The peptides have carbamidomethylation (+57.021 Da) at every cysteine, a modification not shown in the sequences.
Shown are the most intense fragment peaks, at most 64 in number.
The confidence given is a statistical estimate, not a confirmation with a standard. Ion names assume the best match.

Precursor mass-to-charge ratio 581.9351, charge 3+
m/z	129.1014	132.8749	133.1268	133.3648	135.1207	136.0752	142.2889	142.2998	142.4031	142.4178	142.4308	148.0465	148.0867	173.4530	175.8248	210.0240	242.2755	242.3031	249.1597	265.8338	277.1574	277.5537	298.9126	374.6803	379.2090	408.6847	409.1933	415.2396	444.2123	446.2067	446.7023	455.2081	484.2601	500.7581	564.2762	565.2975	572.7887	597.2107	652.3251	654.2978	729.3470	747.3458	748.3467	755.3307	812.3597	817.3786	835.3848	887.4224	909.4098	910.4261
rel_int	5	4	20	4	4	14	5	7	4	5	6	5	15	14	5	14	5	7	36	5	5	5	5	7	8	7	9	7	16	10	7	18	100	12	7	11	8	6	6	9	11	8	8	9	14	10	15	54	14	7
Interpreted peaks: 654.30 [y6], 755.33 [y7 +T], 812.36 [y8 +G], 909.41 [y9 +P], 455.21 [y9(2+)], 748.35 [b6], 374.68 [b6(2+)], 835.38 [b7 +S], 446.21 [y9-18(2+)], 446.70 [y9-17(2+)], 817.38 [b7-18], 409.19 [b7-18(2+)]
Possible peptides:
* K(+4)FDHESSPGTDEDK(+4)SG (prob. 0.90)
Molecular formula: C71H98[2H]8N20O31; Monoisotopic mass: 1742.7835 Da; Matched intensity: 22%; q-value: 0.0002; Measured neutral mass: 1742.783 Da

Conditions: Organism: Homo sapiens. Digestion: trypsin. The peptide ions were fragmented by HCD; the mass spectrometer was Orbitrap Fusion.